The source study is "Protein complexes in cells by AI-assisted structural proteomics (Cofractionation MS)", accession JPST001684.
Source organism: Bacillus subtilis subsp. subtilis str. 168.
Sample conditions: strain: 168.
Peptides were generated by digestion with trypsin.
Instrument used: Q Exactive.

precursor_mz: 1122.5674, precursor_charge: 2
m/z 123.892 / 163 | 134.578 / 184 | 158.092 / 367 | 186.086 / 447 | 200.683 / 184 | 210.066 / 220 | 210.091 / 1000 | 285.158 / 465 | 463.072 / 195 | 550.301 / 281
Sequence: NAVQNQEQLEEAIVQFQQK, probability 0.60
Assignments: 158.09 a2+, 186.09 b2+, 285.16 b3+, 550.30 y4+